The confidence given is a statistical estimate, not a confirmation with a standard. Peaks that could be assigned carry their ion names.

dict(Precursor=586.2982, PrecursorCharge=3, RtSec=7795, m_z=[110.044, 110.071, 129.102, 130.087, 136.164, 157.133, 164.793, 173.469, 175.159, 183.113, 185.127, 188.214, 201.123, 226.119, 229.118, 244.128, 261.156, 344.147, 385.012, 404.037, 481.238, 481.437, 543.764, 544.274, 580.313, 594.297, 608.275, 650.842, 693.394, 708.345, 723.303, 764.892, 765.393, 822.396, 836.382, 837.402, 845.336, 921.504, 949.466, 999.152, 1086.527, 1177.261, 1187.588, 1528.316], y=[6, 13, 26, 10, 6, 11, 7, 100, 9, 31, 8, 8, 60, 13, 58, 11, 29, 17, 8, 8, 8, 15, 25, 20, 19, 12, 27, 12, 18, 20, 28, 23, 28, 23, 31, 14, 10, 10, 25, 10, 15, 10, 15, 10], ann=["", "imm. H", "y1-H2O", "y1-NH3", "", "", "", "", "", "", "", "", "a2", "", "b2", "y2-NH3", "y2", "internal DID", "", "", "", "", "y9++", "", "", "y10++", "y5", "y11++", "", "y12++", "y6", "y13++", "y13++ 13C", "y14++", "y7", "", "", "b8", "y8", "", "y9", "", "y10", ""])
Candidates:
1. LDIDLTHLIDSC[+58.0055]VNK, confident, 99%
Molecular formula: C75H125N19O27S
Theoretical neutral mass: 1755.8713 Da
Share of listed intensity explained: 60%
Backbone bonds with an ion: 11 of 14
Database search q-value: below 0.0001
Species: Homo sapiens
Neutral mass: 1755.873 Da
Residues the ladder does not order: S11-V13, N14-K15

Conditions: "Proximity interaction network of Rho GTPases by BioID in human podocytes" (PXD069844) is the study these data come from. Derived from Homo sapiens. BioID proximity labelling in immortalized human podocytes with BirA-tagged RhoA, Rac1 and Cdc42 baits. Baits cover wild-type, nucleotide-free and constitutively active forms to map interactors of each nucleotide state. The sample: material: immortalized podocytes, streptavidin pulldown. Proteins were cut into peptides with trypsin. MS instrument: Orbitrap Fusion.